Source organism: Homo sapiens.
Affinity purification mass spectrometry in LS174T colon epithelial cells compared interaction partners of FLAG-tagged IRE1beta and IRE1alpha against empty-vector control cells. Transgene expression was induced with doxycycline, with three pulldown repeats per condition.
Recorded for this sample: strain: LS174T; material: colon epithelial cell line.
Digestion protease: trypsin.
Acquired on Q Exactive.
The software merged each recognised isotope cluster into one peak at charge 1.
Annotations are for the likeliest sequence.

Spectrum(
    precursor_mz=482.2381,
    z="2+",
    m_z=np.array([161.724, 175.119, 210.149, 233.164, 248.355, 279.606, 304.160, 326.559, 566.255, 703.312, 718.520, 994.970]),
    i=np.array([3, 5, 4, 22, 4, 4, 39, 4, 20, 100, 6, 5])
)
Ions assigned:
ion	m/z
y1 +R	175.119
y2 +E	304.160
y4 +FD	566.255
y5 +H	703.312
a2	233.164
Candidate: FIHFDER - 98%
PTMs: none; Chemical formula: C45H62N12O12; Calculated monoisotopic mass: 962.4610 Da; Error: +0.7 ppm; Share of listed intensity explained: 86%; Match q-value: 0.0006; Source protein: Heterogeneous nuclear ribonucleoprotein Q (SYNCRIP, O60506); Taxon: Homo sapiens; Neutral mass: 962.462 Da; Cleavage: one end was not made by the enzyme